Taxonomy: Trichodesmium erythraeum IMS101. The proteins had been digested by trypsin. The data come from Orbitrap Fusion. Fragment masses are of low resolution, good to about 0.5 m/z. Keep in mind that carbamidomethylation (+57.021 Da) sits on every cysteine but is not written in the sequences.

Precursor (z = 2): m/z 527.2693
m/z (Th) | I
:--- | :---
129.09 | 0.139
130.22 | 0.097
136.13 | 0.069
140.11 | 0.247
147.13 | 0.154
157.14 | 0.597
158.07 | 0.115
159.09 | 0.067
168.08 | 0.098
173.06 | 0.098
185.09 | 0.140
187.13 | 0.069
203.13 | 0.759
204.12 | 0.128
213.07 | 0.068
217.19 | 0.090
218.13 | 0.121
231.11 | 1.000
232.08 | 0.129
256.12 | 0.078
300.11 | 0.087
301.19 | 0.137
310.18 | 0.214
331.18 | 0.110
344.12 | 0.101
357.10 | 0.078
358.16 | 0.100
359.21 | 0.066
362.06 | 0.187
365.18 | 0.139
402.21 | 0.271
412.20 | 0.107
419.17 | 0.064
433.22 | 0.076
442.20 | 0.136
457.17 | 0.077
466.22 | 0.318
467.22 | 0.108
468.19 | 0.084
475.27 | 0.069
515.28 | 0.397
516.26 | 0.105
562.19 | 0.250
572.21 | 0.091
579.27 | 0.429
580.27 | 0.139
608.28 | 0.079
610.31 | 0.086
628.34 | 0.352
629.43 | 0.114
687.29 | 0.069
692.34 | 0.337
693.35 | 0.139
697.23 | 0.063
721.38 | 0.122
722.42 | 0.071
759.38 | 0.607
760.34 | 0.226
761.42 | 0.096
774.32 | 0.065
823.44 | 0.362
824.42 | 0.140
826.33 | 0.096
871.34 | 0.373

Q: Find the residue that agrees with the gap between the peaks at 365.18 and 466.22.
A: Gap of 101.04 observed, consistent with residue mass 101.05 for threonine (T).

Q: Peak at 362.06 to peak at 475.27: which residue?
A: Delta = 113.21; match: leucine or isoleucine (L/I) (residue mass 113.08).

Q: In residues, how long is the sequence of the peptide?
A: It has 9 residues.

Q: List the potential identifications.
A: TEMLLTM(ox)AK
ID confidence: almost certain, 99%

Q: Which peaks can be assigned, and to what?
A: 129.09 [y1-H2O]; 147.13 [y1]; 203.13 [a2]; 213.07 [b2-H2O]; 218.13 [y2]; 231.11 [b2]; 344.12 [b3-H2O]; 362.06 [b3]; 365.18 [y3]; 412.20 [y7^2]; 457.17 [b4-H2O]; 466.22 [y4]; 467.22 [y4 M+1]; 475.27 [b4]; 579.27 [y5]; 580.27 [y5 M+1]; 692.34 [y6]; 693.35 [y6 M+1]; 823.44 [y7]; 824.42 [y7 M+1]

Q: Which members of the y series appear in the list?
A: y1, y2, y3, y4, y5, y6 and y7.